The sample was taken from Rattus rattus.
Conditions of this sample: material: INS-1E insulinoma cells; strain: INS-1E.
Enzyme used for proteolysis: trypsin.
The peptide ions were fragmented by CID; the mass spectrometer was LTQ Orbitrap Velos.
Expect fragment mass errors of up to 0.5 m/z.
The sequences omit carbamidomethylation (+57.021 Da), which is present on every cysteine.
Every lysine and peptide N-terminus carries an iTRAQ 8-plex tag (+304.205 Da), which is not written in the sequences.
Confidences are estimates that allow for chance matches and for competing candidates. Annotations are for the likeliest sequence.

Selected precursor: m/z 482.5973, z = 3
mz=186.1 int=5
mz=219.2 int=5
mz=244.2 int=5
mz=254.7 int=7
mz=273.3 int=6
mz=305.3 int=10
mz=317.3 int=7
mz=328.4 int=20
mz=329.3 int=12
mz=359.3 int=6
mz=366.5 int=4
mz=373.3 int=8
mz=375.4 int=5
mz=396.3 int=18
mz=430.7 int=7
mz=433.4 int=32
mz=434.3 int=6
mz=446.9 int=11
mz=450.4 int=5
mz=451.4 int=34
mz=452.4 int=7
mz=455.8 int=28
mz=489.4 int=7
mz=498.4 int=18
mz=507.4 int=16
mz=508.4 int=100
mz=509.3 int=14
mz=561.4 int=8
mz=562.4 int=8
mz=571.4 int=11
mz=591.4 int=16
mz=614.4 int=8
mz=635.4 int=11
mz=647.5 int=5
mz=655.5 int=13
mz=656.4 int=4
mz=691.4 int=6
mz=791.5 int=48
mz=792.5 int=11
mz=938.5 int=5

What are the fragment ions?
y1 (451.4) | y2 (508.4) | y2++ (254.7) | y3 (655.5) | y3++ (328.4) | y6++ (507.4) | b1 (433.4) | b2 (561.4) | b4 (791.5) | b4++ (396.3) | b5 (938.5) | b6-H2O++ (489.4) | b6++ or y6-H2O++ (498.4) | y1 iso1 (452.4) | y2 iso1 (509.3) | y3 iso1 (656.4) | b4 iso1 (792.5)

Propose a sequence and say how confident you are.
QQDDFGK
Est. probability: 99%

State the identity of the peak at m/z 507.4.
m/z 507.4: y6++, the last 6 residues (QDDFGK), charge 2+.